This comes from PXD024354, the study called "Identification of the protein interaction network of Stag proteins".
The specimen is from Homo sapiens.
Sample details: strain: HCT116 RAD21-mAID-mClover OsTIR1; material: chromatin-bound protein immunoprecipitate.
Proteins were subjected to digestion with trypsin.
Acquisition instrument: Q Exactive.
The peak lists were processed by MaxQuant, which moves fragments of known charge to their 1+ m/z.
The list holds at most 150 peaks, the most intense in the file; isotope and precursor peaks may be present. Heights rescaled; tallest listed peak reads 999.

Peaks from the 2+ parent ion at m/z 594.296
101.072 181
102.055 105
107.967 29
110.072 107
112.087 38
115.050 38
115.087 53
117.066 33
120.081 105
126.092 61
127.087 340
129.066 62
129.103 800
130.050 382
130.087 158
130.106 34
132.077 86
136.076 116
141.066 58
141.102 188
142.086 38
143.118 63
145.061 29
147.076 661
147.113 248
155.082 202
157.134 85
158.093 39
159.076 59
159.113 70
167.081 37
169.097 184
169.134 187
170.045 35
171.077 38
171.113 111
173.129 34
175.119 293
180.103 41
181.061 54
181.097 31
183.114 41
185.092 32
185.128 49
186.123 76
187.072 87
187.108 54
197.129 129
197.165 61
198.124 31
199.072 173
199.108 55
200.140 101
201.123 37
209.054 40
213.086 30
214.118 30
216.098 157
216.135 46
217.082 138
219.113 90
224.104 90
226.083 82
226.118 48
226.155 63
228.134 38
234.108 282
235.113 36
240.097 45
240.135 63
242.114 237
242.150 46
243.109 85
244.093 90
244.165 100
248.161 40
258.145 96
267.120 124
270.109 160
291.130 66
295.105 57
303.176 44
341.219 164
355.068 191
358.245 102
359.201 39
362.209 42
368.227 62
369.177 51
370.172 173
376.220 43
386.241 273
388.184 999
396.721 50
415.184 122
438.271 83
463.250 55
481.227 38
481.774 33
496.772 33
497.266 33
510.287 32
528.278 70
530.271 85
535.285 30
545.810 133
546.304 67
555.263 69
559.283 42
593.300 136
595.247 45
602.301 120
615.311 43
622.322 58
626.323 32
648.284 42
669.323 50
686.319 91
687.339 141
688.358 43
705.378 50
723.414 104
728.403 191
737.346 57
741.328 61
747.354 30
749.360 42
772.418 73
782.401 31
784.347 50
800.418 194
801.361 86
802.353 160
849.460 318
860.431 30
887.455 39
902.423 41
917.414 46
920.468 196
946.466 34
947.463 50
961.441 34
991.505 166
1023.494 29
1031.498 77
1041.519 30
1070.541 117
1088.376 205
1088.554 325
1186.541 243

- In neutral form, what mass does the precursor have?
  Take the m/z, subtract 1.00728, multiply what remains by 2, and you get 1186.577 Da.

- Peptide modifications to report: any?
  Nope.

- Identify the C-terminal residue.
  Glutamine, Q.

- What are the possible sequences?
  - KSGIPTSEPGSQ (99%)

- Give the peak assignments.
  101.07 -> imm(Q), 102.06 -> imm(E), 129.07 -> y1-H2O, 130.05 -> y1-NH3, 147.08 -> y1, 198.12 -> b2-H2O, 199.11 -> b2-NH3, 216.10 -> y2-H2O, 216.14 -> b2, 217.08 -> y2-NH3, 224.10 -> int(PGS-H2O), 234.11 -> y2, 235.11 -> y2 M+1, 240.14 -> int(SGI-H2O), 242.11 -> int(PGS), 258.15 -> int(SGI), 291.13 -> y3, 358.25 -> a4, 368.23 -> b4-H2O, 370.17 -> y4-H2O, 386.24 -> b4, 388.18 -> y4, 415.18 -> int(PTSE), 772.42 -> a8, 782.40 -> b8-H2O, 784.35 -> y8-H2O, 800.42 -> b8, 802.35 -> y8, 1041.52 -> b11